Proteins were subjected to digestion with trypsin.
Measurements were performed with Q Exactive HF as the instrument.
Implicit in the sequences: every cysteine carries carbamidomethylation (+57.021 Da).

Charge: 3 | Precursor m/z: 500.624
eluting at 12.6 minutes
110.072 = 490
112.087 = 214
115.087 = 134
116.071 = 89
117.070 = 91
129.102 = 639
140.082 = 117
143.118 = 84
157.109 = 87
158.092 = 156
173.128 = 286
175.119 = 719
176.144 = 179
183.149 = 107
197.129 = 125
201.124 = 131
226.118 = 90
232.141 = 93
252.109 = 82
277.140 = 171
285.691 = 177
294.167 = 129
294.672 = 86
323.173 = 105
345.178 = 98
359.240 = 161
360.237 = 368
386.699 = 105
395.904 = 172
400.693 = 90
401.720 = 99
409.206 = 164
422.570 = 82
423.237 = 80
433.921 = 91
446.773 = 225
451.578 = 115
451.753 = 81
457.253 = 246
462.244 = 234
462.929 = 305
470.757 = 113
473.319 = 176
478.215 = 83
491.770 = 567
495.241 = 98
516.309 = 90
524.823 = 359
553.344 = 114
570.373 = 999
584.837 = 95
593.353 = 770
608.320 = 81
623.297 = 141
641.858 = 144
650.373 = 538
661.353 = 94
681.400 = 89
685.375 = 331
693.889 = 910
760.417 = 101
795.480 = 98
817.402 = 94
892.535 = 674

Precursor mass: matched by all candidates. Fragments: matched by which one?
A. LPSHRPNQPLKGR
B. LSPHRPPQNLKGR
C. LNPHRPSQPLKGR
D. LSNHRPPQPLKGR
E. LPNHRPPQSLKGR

Answer: D

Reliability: almost certain
Ions assigned: y1 = 175.119 | y2 = 232.141 | y3 = 360.237 | y4 = 473.319 | y5 = 570.373 | y5^2+ = 285.691 | y7 = 795.480 | y8 = 892.535 | y8^2+ = 446.773 | y9^2+ = 524.823 | y10^2+ = 593.353 | y10^3+ = 395.904 | y11^2+ = 650.373 | y11^3+ = 433.921 | y12^2+ = 693.889 | y12^3+ = 462.929 | b2 = 201.124 | b5 = 608.320 | b7^2+ = 401.720 | y1-H2O = 157.109 | y1-NH3 = 158.092 | y5-NH3 = 553.344 | y6-NH3 = 681.400 | y9-NH3^2+ = 516.309 | y10-NH3^2+ = 584.837 | y11-NH3^2+ = 641.858 | y12-NH3^2+ = 685.375 | a2 = 173.128 | int PQ = 226.118 | int NH = 252.109 | int HR = 294.167 | int PPQ = 323.173 | int SNHR = 495.241 | imm. H = 110.072 | imm. R-NH3 = 112.087